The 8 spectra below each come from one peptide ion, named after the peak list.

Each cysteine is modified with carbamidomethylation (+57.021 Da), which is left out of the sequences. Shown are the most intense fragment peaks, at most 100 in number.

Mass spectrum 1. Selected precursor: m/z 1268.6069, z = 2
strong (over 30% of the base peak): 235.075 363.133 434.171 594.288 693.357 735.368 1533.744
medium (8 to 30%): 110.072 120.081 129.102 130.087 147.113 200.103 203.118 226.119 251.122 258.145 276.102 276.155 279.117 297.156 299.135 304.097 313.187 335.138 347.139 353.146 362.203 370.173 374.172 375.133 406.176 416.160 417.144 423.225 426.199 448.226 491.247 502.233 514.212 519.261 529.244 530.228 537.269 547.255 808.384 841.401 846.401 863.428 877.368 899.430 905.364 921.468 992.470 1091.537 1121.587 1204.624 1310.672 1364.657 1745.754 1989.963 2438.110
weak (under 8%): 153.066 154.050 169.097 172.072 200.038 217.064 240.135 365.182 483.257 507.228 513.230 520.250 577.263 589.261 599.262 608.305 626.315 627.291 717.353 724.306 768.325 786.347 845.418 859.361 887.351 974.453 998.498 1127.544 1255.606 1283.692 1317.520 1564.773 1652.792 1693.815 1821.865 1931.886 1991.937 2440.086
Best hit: SM(ox)QALPAGAESLCIVEQPFESGAK (0.99)
Calculated mass: 2535.1985 Da; Bond coverage: 16 of 23; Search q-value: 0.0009; Precursor neutral mass: 2535.199 Da; Order taken from the database: S1-M2, P6-A7, G8-A9, S11-L12, P18-F19, S21-A23
Fragment matches:
| m/z | ion |
|---|---|
| 120.081 | imm(F) |
| 129.102 | y1-H2O |
| 130.087 | y1-NH3 |
| 147.113 | y1 |
| 169.097 | internal PA |
| 200.103 | internal QA |
| 217.064 | b2-H2O |
| 226.119 | internal QP |
| 235.075 | b2 |
| 258.145 | y3-NH3 |
| 276.102 | internal M(ox)Q |
| 297.156 | internal PAGA |
| 299.135 | b3-CH4SO |
| 313.187 | internal QAL |
| 335.138 | a3 |
| 347.139 | internal M(ox)QA |
| 362.203 | y4 |
| 363.133 | b3 |
| 370.173 | b4-CH4SO |
| 374.172 | internal PFE |
| 406.176 | a4 |
| 416.160 | b4-H2O |
| 417.144 | b4-NH3 |
| 426.199 | internal PAGAE |
| 434.171 | b4 |
| 483.257 | b5-CH4SO |
| 491.247 | y5 |
| 502.233 | internal CIVE |
| 513.230 | internal PAGAES |
| 519.261 | a5 |
| 529.244 | b5-H2O |
| 530.228 | b5-NH3 |
| 547.255 | b5 |
| 589.261 | internal PFESGA |
| 717.353 | y7-H2O |
| 735.368 | y7 |
| 845.418 | y8-H2O |
| 846.401 | y8-NH3 |
| 863.428 | y8 |
| 974.453 | y9-H2O |
| 992.470 | y9 |
| 1091.537 | y10 |
| 1204.624 | y11 |
| 1364.657 | y12 |
| 1564.773 | y14 |
| 1693.815 | y15 |
| 1821.865 | y17 |
| 1989.963 | y19 |

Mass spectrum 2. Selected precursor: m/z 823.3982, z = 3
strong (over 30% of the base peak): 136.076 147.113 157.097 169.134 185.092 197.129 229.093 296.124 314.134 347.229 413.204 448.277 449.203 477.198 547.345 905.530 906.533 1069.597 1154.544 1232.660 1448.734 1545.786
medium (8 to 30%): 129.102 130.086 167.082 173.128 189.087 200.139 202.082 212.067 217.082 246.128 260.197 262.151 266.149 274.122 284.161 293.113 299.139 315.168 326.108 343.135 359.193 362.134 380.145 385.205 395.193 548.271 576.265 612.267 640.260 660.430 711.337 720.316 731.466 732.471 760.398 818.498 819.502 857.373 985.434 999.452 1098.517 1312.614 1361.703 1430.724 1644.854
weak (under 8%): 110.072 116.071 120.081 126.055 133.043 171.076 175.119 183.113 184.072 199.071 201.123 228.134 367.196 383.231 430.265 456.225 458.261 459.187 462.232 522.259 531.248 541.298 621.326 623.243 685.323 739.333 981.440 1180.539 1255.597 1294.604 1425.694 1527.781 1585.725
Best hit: NNNISNILCIGTPSIHEEAESR (0.90)
Calculated mass: 2467.1762 Da; Bond coverage: 13 of 21; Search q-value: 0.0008; Precursor neutral mass: 2467.173 Da; Order taken from the database: S5-L8, P13-I15, A19-E20
Fragment matches:
| m/z | ion |
|---|---|
| 110.072 | imm(H) |
| 133.043 | imm(C(cam)) |
| 175.119 | y1 |
| 212.067 | b2-NH3 |
| 229.093 | b2 |
| 262.151 | y2 |
| 326.108 | b3-NH3 |
| 343.135 | b3 |
| 456.225 | b4 |
| 462.232 | y4 |
| 640.260 | b6-NH3 |
| 720.316 | y6 |
| 857.373 | y7 |
| 1154.544 | y10 |
| 1255.597 | y11 |
| 1294.604 | y12-H2O |
| 1312.614 | y12 |
| 1425.694 | y13 |
| 1585.725 | y14 |

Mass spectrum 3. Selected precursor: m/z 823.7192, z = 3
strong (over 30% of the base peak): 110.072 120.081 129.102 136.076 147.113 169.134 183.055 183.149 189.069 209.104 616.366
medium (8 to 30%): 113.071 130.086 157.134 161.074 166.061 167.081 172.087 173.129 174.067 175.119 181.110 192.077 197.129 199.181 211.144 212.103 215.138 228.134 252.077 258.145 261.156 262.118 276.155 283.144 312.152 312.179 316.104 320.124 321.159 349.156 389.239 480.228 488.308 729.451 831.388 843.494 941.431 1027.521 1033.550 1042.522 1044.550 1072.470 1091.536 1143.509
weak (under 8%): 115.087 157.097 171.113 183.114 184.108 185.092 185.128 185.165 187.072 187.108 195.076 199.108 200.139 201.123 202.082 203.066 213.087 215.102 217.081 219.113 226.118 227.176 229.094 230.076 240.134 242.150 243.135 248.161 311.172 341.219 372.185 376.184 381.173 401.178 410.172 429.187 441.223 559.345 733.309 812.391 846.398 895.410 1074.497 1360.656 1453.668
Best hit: ILQM(ox)YYTSPNVAMEELEEHR (0.90)
Calculated mass: 2468.1352 Da; Bond coverage: 9 of 19; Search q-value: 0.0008; Precursor neutral mass: 2468.136 Da; Order taken from the database: Q3-S8, P9-V11, E15-E17
Fragment matches:
| m/z | ion |
|---|---|
| 110.072 | imm(H) |
| 136.076 | imm(Y) |
| 175.119 | y1 |
| 199.181 | a2 |
| 227.176 | b2 |
| 311.172 | internal PNV |
| 312.179 | y2 |
| 441.223 | y3 |
| 812.391 | y6 |
| 941.431 | y7 |
| 1072.470 | y8 |
| 1143.509 | y9 |
| 1453.668 | y12 |

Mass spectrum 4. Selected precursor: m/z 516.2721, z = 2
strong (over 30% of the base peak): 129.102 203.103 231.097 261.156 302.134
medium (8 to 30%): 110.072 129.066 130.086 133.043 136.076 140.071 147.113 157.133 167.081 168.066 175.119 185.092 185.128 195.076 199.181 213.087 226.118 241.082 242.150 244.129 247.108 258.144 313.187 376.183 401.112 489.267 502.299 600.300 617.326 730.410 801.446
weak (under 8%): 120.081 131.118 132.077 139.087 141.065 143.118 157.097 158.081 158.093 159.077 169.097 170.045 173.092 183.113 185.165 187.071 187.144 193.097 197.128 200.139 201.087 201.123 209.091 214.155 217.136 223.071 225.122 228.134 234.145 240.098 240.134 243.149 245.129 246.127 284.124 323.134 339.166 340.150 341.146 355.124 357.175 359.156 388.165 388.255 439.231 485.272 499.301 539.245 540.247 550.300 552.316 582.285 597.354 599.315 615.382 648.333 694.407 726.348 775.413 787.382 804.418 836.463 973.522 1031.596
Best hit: TEALQIDNK (0.99)
Calculated mass: 1030.5295 Da; Bond coverage: 7 of 8; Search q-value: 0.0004; Precursor neutral mass: 1030.530 Da; Order taken from the database: T1-E2
Fragment matches:
| m/z | ion |
|---|---|
| 129.102 | y1-H2O |
| 130.086 | y1-NH3 |
| 147.113 | y1 |
| 203.103 | a2 |
| 213.087 | b2-H2O |
| 231.097 | b2 |
| 244.129 | y2-NH3 |
| 261.156 | y2 |
| 284.124 | b3-H2O |
| 302.134 | b3 |
| 313.187 | internal ALQ |
| 357.175 | internal QID |
| 359.156 | y3-NH3 |
| 376.183 | y3 |
| 489.267 | y4 |
| 599.315 | y5-H2O |
| 600.300 | y5-NH3 |
| 617.326 | y5 |
| 730.410 | y6 |
| 801.446 | y7 |

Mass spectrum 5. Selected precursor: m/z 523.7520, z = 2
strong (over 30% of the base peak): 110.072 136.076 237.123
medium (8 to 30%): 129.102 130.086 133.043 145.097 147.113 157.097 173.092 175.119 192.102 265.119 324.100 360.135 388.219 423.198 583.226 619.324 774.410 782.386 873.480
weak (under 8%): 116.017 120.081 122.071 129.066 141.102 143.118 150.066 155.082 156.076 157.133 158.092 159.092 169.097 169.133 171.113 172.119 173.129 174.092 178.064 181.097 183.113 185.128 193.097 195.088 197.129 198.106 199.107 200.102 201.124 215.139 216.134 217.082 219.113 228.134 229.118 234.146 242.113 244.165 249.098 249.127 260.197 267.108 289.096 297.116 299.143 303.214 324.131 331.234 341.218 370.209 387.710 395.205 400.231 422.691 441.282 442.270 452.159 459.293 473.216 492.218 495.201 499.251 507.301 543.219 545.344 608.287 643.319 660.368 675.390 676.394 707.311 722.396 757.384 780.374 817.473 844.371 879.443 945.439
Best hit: TYYCQALK (0.99)
Calculated mass: 1045.4903 Da; Bond coverage: 6 of 7; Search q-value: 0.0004; Precursor neutral mass: 1045.489 Da; Order taken from the database: T1-Y2
Fragment matches:
| m/z | ion |
|---|---|
| 129.102 | y1-H2O |
| 130.086 | y1-NH3 |
| 133.043 | imm(C(cam)) |
| 136.076 | imm(Y) |
| 147.113 | y1 |
| 237.123 | a2 |
| 260.197 | y2 |
| 265.119 | b2 |
| 331.234 | y3 |
| 360.135 | internal CQA |
| 441.282 | y4-H2O |
| 442.270 | y4-NH3 |
| 452.159 | internal YCQ |
| 459.293 | y4 |
| 473.216 | internal CQAL |
| 619.324 | y5 |
| 782.386 | y6 |

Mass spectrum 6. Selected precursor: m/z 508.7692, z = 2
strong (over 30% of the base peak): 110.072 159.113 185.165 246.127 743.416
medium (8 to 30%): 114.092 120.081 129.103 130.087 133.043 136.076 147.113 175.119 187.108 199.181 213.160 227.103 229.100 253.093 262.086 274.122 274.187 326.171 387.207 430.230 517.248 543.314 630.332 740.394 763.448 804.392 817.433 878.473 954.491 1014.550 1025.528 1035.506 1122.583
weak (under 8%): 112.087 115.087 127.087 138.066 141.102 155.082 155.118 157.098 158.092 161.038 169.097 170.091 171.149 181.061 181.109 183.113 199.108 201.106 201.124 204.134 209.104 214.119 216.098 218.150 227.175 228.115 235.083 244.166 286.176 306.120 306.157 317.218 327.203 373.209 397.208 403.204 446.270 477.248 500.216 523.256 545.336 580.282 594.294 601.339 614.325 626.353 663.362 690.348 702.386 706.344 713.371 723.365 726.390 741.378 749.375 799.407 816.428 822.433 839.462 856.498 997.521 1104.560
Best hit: CLLLNNNR (0.99)
Calculated mass: 1015.5233 Da; Bond coverage: 6 of 7; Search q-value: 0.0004; Precursor neutral mass: 1015.524 Da; Order taken from the database: none
Fragment matches:
| m/z | ion |
|---|---|
| 112.087 | imm(R-NH3) |
| 133.043 | a1 |
| 158.092 | y1-NH3 |
| 175.119 | y1 |
| 246.127 | a2 |
| 274.122 | b2 |
| 387.207 | b3 |
| 403.204 | y3 |
| 500.216 | y4-NH3 |
| 517.248 | y4 |
| 630.332 | y5 |
| 726.390 | y6-NH3 |
| 743.416 | y6 |
| 856.498 | y7 |

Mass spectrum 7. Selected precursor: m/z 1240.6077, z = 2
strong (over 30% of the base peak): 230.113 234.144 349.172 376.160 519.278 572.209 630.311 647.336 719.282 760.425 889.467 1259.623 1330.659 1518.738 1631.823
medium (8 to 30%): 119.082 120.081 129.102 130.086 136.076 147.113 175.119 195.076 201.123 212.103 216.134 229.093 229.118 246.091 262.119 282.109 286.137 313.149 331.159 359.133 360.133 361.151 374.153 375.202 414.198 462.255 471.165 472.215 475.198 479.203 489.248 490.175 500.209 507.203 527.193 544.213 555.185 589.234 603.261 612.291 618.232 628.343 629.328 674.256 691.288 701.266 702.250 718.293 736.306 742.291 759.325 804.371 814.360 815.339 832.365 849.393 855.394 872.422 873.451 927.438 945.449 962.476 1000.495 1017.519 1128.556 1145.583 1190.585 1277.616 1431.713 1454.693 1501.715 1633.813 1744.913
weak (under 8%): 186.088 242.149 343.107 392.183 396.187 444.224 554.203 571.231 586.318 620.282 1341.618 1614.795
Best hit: TQMNNFLLSTANQQEIQGLDSK (0.99)
Calculated mass: 2479.2013 Da; Bond coverage: 20 of 21; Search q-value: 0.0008; Precursor neutral mass: 2479.201 Da; Order taken from the database: T1-Q2
Fragment matches:
| m/z | ion |
|---|---|
| 120.081 | imm(F) |
| 129.102 | y1-H2O |
| 130.086 | y1-NH3 |
| 147.113 | y1 |
| 186.088 | internal AN |
| 201.123 | internal LS |
| 212.103 | b2-H2O |
| 216.134 | y2-H2O |
| 229.093 | internal NN |
| 229.118 | internal LD |
| 230.113 | b2 |
| 234.144 | y2 |
| 242.149 | internal IQ |
| 246.091 | internal MN |
| 262.119 | internal NF |
| 331.159 | y3-H2O |
| 349.172 | y3 |
| 360.133 | internal MNN |
| 361.151 | b3 |
| 375.202 | internal NFL |
| 376.160 | internal NNF |
| 414.198 | internal QGLD |
| 462.255 | y4 |
| 475.198 | b4 |
| 489.248 | internal NNFL |
| 500.209 | internal NQQE |
| 507.203 | internal MNNF |
| 519.278 | y5 |
| 571.231 | b5-H2O |
| 572.209 | b5-NH3 |
| 589.234 | b5 |
| 629.328 | y6-H2O |
| 630.311 | y11 2+ |
| 647.336 | y6 |
| 718.293 | b6-H2O |
| 719.282 | b6-NH3 |
| 736.306 | b6 |
| 760.425 | y7 |
| 832.365 | b7-NH3 |
| 849.393 | b7 |
| 889.467 | y8 |
| 945.449 | b8-NH3 |
| 962.476 | b8 |
| 1000.495 | y9-NH3 |
| 1017.519 | y9 |
| 1128.556 | y10-NH3 |
| 1145.583 | y10 |
| 1259.623 | y11 |
| 1330.659 | y12 |
| 1431.713 | y13 |
| 1501.715 | y14-NH3 |
| 1518.738 | y14 |
| 1614.795 | y15-NH3 |
| 1631.823 | y15 |
| 1744.913 | y16 |

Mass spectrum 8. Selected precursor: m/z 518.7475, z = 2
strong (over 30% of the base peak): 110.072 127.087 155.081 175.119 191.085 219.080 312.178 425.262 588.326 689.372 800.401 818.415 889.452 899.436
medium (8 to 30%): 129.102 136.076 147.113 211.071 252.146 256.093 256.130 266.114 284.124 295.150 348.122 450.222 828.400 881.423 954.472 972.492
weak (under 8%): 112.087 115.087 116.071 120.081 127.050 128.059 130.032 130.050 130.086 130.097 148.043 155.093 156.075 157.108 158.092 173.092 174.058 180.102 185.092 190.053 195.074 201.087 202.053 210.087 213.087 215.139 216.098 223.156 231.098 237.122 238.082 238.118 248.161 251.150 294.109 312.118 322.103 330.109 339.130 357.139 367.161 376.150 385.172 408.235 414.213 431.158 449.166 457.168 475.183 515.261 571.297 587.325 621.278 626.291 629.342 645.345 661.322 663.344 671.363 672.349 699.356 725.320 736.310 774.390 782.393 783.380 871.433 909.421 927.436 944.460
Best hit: M(ox)AETYLHR (0.99)
Calculated mass: 1035.4808 Da; Bond coverage: 7 of 7; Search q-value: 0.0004; Precursor neutral mass: 1035.480 Da; Order taken from the database: none
Fragment matches:
| m/z | ion |
|---|---|
| 110.072 | imm(H) |
| 112.087 | imm(R-NH3) |
| 136.076 | imm(Y) |
| 155.081 | b2-CH4SO |
| 157.108 | y1-H2O |
| 158.092 | y1-NH3 |
| 173.092 | internal AE-CO |
| 175.119 | y1 |
| 191.085 | a2 |
| 201.087 | internal AE |
| 213.087 | internal ET-H2O |
| 219.080 | b2 |
| 223.156 | internal LH-CO |
| 231.098 | internal ET |
| 251.150 | internal LH |
| 284.124 | b3-CH4SO |
| 295.150 | y2-NH3 |
| 312.178 | y2 |
| 330.109 | b3-H2O |
| 348.122 | b3 |
| 385.172 | b4-CH4SO |
| 408.235 | y3-NH3 |
| 414.213 | internal YLH |
| 425.262 | y3 |
| 431.158 | b4-H2O |
| 449.166 | b4 |
| 515.261 | internal TYLH |
| 571.297 | y4-NH3 |
| 588.326 | y4 |
| 661.322 | b6-CH4SO |
| 671.363 | y5-H2O |
| 672.349 | y5-NH3 |
| 689.372 | y5 |
| 725.320 | b6 |
| 800.401 | y6-H2O |
| 818.415 | y6 |
| 871.433 | y7-H2O |
| 889.452 | y7 |

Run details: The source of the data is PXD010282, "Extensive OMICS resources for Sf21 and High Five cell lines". Species listed for the study: Spodoptera frugiperda and Trichoplusia ni. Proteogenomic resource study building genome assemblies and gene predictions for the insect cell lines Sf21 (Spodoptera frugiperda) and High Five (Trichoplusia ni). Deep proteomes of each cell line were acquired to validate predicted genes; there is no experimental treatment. The enzyme used for digestion was trypsin. Where isotope peaks gave a fragment's charge, it was converted to its singly charged m/z.